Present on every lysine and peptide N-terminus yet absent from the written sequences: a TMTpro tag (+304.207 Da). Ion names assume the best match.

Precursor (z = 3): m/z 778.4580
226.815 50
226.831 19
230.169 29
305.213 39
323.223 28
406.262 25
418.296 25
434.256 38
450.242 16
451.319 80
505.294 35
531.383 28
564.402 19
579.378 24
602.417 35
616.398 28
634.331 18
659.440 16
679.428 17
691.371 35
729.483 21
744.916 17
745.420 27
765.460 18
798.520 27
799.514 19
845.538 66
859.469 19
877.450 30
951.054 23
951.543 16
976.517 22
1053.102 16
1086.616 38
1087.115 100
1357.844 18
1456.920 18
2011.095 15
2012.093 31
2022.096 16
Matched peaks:
- y1+, 451.319
- y5+, 845.538
- intact tag, 305.213
- b1+, 434.256
- b2+, 505.294
- b3+, 691.371
- b4+, 877.450
- b10++ isotope, 745.420
- a1+, 406.262
- b5+, 976.517
- y10+, 1357.844
- y11+, 1456.920
- y10++, 679.428
- b10++, 744.916
Ranking:
#1 EAWWVLTAARPPISK [secure, 98%]
Modified residues: only the fixed ones
Formula: C98[13C]14H175N23[15N]4O26
Monoisotopic mass: 2332.3553 Da
Intensity explained: 40%
Bonds covered: 7 of 14
Source protein: Lipoprotein (Bd1804, Q6MM41)
Measured neutral mass: 2332.352 Da
Order not shown by the fragments: L6-R10, P11-S14

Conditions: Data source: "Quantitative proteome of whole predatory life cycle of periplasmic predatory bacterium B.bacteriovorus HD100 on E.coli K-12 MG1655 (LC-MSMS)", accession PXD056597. Derived from Bdellovibrio bacteriovorus HD100. The sample: strain: HD100 and K-12 MG1655; material: cell pellet; genotype: wild type; medium: Ca/HEPES buffer. Digested with trypsin. Mass spectrometer used: Orbitrap Fusion Lumos.